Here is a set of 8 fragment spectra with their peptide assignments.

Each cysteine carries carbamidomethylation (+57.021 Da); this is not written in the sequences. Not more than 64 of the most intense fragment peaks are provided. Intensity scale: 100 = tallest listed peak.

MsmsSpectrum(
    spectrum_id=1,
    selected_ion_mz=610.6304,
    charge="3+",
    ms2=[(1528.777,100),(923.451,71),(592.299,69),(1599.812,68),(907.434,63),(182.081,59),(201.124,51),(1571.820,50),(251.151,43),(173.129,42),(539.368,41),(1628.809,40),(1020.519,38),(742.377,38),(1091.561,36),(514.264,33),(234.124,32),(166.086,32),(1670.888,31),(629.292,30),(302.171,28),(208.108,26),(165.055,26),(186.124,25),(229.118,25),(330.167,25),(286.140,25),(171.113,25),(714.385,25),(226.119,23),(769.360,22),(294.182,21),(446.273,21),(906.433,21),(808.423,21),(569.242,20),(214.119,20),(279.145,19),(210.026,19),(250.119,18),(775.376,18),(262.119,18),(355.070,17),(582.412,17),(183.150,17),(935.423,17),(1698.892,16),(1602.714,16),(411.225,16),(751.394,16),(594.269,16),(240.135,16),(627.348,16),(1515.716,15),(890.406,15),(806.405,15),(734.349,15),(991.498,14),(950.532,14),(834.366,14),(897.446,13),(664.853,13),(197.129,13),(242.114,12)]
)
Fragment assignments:
166.09 → y1 +F
294.18 → y2 +K
569.24 → y4 +CD
769.36 → y6 +TV
897.45 → y7 +K
1602.71 → y13
Peptide matches:
1. VKVDCTTEKTVCDKF, 0.90
Modified residues: only the fixed ones
Error: -0.3 ppm

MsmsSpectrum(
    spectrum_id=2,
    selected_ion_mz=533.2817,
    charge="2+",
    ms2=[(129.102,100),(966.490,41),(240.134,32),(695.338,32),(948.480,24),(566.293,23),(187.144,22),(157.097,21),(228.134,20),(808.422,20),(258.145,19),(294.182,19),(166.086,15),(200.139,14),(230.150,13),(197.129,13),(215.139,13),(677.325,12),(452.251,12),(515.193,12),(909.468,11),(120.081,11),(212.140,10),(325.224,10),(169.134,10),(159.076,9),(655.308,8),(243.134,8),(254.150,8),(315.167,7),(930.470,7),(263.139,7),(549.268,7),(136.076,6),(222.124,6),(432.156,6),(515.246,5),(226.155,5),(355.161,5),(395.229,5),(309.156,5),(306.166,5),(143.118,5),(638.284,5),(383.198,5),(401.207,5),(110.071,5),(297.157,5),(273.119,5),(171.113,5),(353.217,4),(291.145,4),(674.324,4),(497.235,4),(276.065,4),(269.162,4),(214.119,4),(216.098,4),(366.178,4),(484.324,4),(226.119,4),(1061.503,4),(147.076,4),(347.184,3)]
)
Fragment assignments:
166.09 → y1 +F
294.18 → y2 +K
395.23 → y3 +T
452.25 → y4 +G
566.29 → y5 +N
695.34 → y6 +E
808.42 → y7 +L
909.47 → y8 +T
966.49 → y9 +G
157.10 → b2 +VG
258.15 → b3 +T
549.27 → y5-NH3
677.33 → y6-H2O
948.48 → y9-H2O
240.13 → b3-H2O
353.22 → b4-H2O
129.10 → a2
230.15 → a3
159.08 → int GT
187.14 → int TL-CO
197.13 → int TL-H2O
215.14 → int TL
243.13 → int LE
273.12 → int NGT
120.08 → imm. F
Peptide matches:
1. VGTLENGTKF, 0.99
Modified residues: none
Error: -1.3 ppm

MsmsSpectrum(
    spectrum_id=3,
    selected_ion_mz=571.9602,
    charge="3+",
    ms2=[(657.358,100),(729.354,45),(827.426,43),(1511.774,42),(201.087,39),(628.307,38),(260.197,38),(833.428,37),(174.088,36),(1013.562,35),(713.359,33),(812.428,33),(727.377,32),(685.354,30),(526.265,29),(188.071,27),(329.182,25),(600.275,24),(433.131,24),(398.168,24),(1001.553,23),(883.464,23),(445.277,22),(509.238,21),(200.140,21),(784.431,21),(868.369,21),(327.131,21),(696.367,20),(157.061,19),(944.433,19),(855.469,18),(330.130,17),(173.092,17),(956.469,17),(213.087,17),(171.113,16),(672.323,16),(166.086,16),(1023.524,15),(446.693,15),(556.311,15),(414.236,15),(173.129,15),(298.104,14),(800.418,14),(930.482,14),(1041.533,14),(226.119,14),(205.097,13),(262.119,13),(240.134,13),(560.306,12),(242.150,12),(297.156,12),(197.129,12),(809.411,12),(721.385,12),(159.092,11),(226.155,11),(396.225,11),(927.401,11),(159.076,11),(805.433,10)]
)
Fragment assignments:
260.20 → y2 +KL
445.28 → y4 +NA
560.31 → y5 +D
657.36 → y6 +P
329.18 → y6++
1013.56 → y9 +KDI
721.39 → y13++
800.42 → y15++ +SA
944.43 → b9
927.40 → b9-NH3
174.09 → a2
327.13 → int PDN
330.13 → int AEE
398.17 → int PDNA
414.24 → int AVKD
526.27 → int PDNAK
Peptide matches:
1. NSAEEAVKDIPDNAKL, 0.99
Modified residues: none
Error: +0.4 ppm

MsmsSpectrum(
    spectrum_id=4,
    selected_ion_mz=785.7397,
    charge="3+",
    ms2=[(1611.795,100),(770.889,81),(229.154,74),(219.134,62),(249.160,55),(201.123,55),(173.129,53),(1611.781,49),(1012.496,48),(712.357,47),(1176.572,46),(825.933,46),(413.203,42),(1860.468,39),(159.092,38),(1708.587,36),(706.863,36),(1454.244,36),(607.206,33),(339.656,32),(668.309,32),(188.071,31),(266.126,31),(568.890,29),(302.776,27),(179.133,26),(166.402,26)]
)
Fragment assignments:
219.13 → y2 +SL
1176.57 → b12
770.89 → b15++ +VHQ
1611.80 → b16 +A
1012.50 → b20++
201.12 → y2-H2O
413.20 → int PVTD
Peptide matches:
1. SATDSSSKAIIDVHQAPVTDISL, 0.90
Modified residues: none
Error: +0.3 ppm

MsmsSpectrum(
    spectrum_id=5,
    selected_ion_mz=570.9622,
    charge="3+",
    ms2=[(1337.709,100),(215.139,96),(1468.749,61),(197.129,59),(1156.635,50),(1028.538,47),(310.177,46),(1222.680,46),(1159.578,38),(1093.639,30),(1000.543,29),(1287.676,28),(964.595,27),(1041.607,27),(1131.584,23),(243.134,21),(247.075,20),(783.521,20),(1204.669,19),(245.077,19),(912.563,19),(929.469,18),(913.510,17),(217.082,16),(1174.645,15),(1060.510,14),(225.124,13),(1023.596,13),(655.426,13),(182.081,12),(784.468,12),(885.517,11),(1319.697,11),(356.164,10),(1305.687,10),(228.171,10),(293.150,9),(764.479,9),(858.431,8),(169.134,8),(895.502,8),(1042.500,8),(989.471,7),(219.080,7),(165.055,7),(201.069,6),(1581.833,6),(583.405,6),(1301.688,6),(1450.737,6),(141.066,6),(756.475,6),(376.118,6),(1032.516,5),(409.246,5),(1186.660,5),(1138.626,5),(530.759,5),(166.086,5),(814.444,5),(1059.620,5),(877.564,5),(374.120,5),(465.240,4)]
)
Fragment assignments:
182.08 → y1 +Y
310.18 → y2 +K
409.25 → y3 +V
764.48 → y6 +RKA
877.56 → y7 +I
964.60 → y8 +S
1093.64 → y9 +E
1222.68 → y10 +E
1337.71 → y11 +D
1468.75 → y12 +M
1581.83 → y13 +L
243.13 → b2 +EL
293.15 → y2-NH3
1204.67 → y10-H2O
1319.70 → y11-H2O
1450.74 → y12-H2O
225.12 → b2-H2O
356.16 → b3-H2O
215.14 → a2
217.08 → int ES
219.08 → int MD-CO
228.17 → int VK
245.08 → int DE
247.08 → int MD
374.12 → int DEE
376.12 → int MDE
Peptide matches:
1. ELMDEESIRKAVKY, 0.99
Modified residues: none
Error: -0.6 ppm

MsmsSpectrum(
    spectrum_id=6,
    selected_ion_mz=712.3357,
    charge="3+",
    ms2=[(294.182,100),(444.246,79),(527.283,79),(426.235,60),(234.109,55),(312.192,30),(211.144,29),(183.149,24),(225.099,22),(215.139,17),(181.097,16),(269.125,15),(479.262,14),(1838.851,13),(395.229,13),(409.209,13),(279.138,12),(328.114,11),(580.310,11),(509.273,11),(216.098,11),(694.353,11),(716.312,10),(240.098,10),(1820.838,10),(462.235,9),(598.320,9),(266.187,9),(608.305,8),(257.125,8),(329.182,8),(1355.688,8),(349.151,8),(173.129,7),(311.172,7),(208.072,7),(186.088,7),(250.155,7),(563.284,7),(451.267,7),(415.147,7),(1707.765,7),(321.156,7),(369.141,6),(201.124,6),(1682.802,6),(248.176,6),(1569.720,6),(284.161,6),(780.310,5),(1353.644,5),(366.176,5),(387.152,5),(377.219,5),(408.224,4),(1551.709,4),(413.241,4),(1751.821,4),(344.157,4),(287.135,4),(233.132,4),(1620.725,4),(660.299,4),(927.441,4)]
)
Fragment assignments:
279.14 → y2 +M[Oxidation]L
780.31 → y7
201.12 → b2 +LS
329.18 → b3 +Q
1355.69 → b11
1682.80 → b14 +PDD
215.14 → y2-CH4SO
716.31 → y7-CH4SO
311.17 → b3-H2O
1751.82 → b15-H2O
1838.85 → b16-H2O
173.13 → a2
Peptide matches:
1. LSQQEEQKKQQPDDSSM[Oxidation]L, 0.90
Modified residues: oxidation on M17
Error: +0.2 ppm

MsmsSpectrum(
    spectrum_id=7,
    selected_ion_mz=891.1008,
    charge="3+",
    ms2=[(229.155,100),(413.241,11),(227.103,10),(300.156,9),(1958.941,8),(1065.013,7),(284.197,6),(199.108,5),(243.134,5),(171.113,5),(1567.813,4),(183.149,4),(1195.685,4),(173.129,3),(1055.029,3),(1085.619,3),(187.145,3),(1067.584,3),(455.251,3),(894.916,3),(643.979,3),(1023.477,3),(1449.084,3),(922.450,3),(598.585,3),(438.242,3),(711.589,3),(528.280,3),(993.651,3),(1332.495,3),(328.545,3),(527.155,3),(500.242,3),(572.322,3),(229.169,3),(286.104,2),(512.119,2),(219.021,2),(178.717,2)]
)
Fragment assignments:
229.16 → y2 +PL
455.25 → y4 +PE
171.11 → b2 +IG
284.20 → b3 +L
413.24 → b4 +E
1067.58 → b10
1195.69 → b11 +K
199.11 → int PE-CO
227.10 → int PE
243.13 → int LE
300.16 → int GLE
Peptide matches:
1. IGLELNEAARKQQDM[Oxidation]EDSTAPEPL, 0.90
Modified residues: oxidation on M15
Error: -0.0 ppm

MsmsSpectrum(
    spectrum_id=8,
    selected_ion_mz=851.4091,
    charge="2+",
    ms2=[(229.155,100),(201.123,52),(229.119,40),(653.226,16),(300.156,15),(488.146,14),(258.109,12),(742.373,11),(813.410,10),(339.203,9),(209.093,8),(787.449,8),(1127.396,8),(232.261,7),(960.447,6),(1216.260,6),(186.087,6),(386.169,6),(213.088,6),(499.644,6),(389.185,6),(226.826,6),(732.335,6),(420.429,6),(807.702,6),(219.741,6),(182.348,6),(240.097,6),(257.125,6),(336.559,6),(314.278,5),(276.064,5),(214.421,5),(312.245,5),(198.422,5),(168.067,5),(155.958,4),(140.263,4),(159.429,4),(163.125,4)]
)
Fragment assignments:
229.16 → y2 +PL
229.12 → b2 +DI
300.16 → b3 +A
742.37 → b7
813.41 → b8 +A
960.45 → b9 +M[Oxidation]
339.20 → y3-H2O
201.12 → a2
240.10 → int QE-H2O
257.13 → int QQ
258.11 → int QE
386.17 → int QQE
Peptide matches:
1. DIAADKQAM[Oxidation]QQEQPL, 0.90
Modified residues: oxidation on M9
Error: -0.2 ppm

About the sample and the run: The sample under study is from Caenorhabditis elegans. The sample was digested using chymotrypsin.